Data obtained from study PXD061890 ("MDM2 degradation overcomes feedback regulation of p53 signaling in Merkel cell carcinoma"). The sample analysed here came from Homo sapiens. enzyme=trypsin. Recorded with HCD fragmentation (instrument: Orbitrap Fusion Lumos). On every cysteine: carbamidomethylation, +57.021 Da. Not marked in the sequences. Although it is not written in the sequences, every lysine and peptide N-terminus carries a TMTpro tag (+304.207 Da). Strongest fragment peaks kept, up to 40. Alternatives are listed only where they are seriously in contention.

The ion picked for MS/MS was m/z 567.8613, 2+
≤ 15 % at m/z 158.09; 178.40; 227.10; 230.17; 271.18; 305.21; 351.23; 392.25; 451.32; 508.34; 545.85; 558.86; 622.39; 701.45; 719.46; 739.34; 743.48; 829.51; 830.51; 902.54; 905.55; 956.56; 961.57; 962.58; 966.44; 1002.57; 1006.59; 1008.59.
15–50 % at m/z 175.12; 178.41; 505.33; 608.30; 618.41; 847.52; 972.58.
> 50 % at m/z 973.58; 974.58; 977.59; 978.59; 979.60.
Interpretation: SLLTQLR
Reliability: high
Mods: only the fixed ones
Molecular formula: C44[13C]7H92N12[15N]2O14
Calculated monoisotopic mass: 1133.7093 Da
Share of listed intensity explained: 20%
Bond coverage: 6 of 6
Order not shown by the fragments: none
Interpreted peaks: y_1 (175.12) | b_3 (618.41) | b_2 (505.33) | b_5 (847.52) | b_4 (719.46) | y_1-NH3 (158.09) | y_2-NH3 (271.18) | b_1 (392.25) | parent-H2O++ (558.86) | y_6 (743.48) | b_4-H2O (701.45) | b_5-H2O (829.51) | intact tag (305.21)